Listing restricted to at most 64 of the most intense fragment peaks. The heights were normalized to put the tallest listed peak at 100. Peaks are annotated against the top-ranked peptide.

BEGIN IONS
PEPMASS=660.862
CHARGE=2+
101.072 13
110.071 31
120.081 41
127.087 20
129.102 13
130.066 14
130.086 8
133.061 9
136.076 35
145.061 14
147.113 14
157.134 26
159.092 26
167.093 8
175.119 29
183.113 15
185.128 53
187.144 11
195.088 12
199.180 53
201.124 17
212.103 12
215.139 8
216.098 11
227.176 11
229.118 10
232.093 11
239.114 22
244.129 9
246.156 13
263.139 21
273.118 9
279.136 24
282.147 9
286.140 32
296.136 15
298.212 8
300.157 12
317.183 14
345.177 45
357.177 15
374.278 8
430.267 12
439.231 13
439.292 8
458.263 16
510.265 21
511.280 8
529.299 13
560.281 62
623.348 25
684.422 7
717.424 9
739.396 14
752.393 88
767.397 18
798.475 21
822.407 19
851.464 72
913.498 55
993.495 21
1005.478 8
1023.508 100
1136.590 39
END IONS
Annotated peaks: 175.119: y1+ +R, 439.231: y3+ +TY, 510.265: y4+ +A, 623.348: y5+ +I, 752.393: y6+ +E, 851.464: y7+ +V, 1023.508: y8+ +D(cam), 1136.590: y9+ +L, 185.128: b2+ +LA, 298.212: b3+ +L, 560.281: y9-NH3++, 157.134: a2+, 201.124: int VE-CO, 229.118: int VE, 286.140: int LD(cam), 357.177: int ALD(cam), 136.076: imm. Y
Likeliest peptide: LALD(cam)VEIATYR
Confidence: probable
Modifications: carbamidomethylation on D4 | Chemical formula: C59H97N15O19 | Theoretical neutral mass: 1319.7085 Da | Explained intensity: 45% | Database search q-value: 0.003 | Residues whose order the peaks leave open: L1-A2, T9-Y10

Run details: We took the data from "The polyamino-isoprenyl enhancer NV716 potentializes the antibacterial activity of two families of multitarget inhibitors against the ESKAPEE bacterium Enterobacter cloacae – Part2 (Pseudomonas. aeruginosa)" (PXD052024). Sampled organism(s): Pseudomonas aeruginosa BWHPSA046. Recorded for this sample: strain: PAO1; material: total cell lysate; extract: streptavidin enrichment of desthiobiotin-clicked proteins. The proteins underwent trypsin digestion. These spectra were measured on Q Exactive Plus. Note that fragments of known charge are reported as if singly charged.